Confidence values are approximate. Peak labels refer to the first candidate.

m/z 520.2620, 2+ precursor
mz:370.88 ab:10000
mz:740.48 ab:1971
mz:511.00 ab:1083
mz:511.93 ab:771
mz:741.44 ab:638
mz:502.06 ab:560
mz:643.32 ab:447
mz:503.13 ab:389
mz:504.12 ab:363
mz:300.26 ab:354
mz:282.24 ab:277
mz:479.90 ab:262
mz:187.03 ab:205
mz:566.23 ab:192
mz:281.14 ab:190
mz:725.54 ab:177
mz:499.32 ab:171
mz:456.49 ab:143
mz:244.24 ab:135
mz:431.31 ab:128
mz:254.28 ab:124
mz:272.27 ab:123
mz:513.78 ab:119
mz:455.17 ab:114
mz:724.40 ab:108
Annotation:
ion	m/z
y3 +QQR	431.31
y5 +PD	643.32
y6 +P	740.48
y6(2+)	370.88
b2 +EG	187.03
b3 +I	300.26
b3-H2O	282.24
p-H2O(2+)	511.00
y6+i	741.44
Best match: EGIPPDQQR, 0.75; alternatively none of these, 0.25

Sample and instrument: Peptides were generated by digestion with trypsin. MS2 resolution: low (0.5 m/z tolerance).